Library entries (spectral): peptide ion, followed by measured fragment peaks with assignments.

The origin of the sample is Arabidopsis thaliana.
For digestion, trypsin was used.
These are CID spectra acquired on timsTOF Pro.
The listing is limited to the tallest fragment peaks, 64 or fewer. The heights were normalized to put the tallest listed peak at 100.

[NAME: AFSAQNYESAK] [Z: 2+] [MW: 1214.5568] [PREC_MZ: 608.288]
(219.112,11) (b2)
(261.058,13)
(273.159,11)
(286.100,21)
(288.136,9) (b3-H2O)
(305.192,17)
(306.125,12)
(306.148,9) (b3)
(359.177,13) (b4-H2O)
(411.194,10) (y7-H2O²⁺)
(434.216,11) (y4)
(435.243,9)
(438.674,16)
(449.698,13)
(454.766,12)
(467.201,10)
(489.232,12)
(490.245,14)
(499.232,18) (y9²⁺)
(518.316,11)
(520.192,11)
(525.296,11)
(527.289,14)
(542.251,14)
(544.288,11)
(563.766,18) (y10-H2O²⁺)
(564.252,10) (y10-NH3²⁺)
(573.278,10)
(590.780,16)
(591.804,10)
(592.284,15)
(592.326,11)
(597.299,38) (y5)
(597.376,11)
(600.315,9)
(600.736,14)
(600.810,10)
(615.355,18)
(615.378,26)
(619.266,11)
(648.264,12)
(658.328,12)
(675.314,13)
(686.405,10)
(694.274,10)
(698.261,16)
(711.336,11) (y6)
(712.337,13)
(712.388,15)
(747.459,11)
(820.444,9)
(839.406,52) (y7)
(846.438,25)
(893.430,9)
(910.429,13) (y8)
(911.435,18)
(911.460,15)
(968.556,15)
(979.456,10) (y9-H2O)
(981.421,11) (b9-NH3)
(997.471,100) (y9)
(998.521,21)
(1045.512,10)
(1216.646,54)
Confidence in the match: 99%

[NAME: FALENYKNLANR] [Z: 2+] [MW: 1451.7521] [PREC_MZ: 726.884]
(226.086,3)
(278.145,7)
(348.157,3)
(357.184,6)
(361.158,4)
(361.216,4)
(433.260,3)
(433.273,4)
(467.283,1)
(468.782,4)
(473.300,4)
(474.292,2)
(475.293,4)
(496.779,4) (y8²⁺)
(547.291,2) (b9²⁺)
(552.299,5) (y9-H2O²⁺)
(553.281,2)
(556.268,3)
(561.297,4) (y9²⁺)
(561.813,3)
(586.344,3)
(587.335,1) (y5)
(588.346,3)
(598.289,3)
(623.349,4)
(634.351,3)
(653.872,4)
(702.378,3)
(715.450,6)
(715.472,3)
(716.424,5)
(738.360,2) (b6)
(832.403,3)
(866.438,3) (b7)
(873.491,2)
(878.497,6) (y7)
(879.500,6) (y7 isotope)
(975.536,1)
(980.535,1)
(992.546,13) (y8)
(1053.599,3)
(1104.563,2) (y9-NH3)
(1121.574,1) (y9)
(1216.641,5) (y10-H2O)
(1234.670,19) (y10)
(1234.692,3)
(1236.669,2)
(1434.752,22)
(1452.787,100) (p)
Confidence in the match: 99%